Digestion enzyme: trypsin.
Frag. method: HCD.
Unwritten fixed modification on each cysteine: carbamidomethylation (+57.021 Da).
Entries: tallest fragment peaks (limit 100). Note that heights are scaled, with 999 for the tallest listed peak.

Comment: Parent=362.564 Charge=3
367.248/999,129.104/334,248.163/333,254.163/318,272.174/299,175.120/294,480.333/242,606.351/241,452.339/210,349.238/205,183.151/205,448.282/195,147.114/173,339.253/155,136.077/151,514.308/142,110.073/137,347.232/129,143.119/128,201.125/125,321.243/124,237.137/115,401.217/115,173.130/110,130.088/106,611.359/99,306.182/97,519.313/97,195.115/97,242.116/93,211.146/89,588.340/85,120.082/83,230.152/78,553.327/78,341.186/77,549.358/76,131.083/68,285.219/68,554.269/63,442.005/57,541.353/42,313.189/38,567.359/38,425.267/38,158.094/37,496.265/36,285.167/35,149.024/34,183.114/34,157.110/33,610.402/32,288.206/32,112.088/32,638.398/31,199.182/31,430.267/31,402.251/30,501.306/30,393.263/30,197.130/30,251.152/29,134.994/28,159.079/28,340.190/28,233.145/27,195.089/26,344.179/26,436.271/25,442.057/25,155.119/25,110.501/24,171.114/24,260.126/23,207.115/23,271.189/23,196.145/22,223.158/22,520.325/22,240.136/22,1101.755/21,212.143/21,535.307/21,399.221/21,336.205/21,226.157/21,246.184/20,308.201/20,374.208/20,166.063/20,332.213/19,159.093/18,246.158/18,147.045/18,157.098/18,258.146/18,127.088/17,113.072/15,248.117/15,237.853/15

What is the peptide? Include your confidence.
RPILSATVTK
Confidence: very strong, 99%

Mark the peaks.
112.088 is immonium R-NH3, 129.104 is y1-H2O, 130.088 is y1-NH3, 131.083 is int SA-CO, 147.114 is y1, 159.079 is int SA, 173.130 is int LS-CO, 175.120 is b3-H2O++, 183.114 is int LS-H2O, 183.151 is int PI-CO, 201.125 is int LS, 211.146 is int PI, 230.152 is y2-H2O, 237.137 is b2-NH3, 242.116 is int SAT-H2O, 248.163 is y2, 254.163 is b2, 260.126 is int SAT, 339.253 is a3, 347.232 is y3, 349.238 is b3-H2O, 367.248 is b3, 430.267 is y4-H2O, 448.282 is y4, 452.339 is a4, 480.333 is b4, 501.306 is y5-H2O, 519.313 is y5, 549.358 is b5-H2O, 588.340 is y6-H2O, 606.351 is y6, 638.398 is b6

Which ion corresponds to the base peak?
The signal at m/z 367.248 corresponds to b3, namely the first 3 residues (RPI), charge 1+.

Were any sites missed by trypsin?
It has none.